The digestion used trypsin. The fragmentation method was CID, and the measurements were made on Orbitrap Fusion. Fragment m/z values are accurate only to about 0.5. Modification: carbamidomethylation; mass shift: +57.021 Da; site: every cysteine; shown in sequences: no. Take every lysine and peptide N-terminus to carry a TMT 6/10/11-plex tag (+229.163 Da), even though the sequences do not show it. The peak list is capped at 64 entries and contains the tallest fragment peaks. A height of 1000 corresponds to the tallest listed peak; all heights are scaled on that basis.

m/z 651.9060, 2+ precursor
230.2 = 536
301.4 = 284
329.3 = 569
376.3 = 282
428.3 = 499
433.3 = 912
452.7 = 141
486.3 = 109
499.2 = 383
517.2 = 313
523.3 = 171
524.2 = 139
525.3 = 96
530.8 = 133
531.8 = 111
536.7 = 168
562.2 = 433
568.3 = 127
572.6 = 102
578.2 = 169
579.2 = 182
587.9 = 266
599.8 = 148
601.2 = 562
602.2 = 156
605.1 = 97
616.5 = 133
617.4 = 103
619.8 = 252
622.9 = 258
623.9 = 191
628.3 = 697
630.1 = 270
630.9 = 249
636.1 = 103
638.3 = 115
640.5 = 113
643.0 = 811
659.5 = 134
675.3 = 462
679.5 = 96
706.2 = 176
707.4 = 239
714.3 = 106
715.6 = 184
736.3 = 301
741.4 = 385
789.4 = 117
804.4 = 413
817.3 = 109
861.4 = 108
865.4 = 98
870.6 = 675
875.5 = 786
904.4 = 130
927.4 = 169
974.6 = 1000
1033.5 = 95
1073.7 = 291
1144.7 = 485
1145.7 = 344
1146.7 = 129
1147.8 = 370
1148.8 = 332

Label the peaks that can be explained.
a1+ 301.4, b1+ 329.3, y1+ 376.3, b2+ 428.3, y2+ 433.3, b3+ 499.2, y3+ 562.2, b4+ 628.3, precursor-H2O++ 643.0, y4+ 675.3, b5+ 741.4, y5+ 804.4, b6+ 870.6, y6+ 875.5, b7+ 927.4, y7+ 974.6

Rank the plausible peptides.
VVAELEGK
Est. probability: 0.99

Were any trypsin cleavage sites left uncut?
None were missed.

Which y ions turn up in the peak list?
y1, y2, y3, y4, y5, y6 and y7.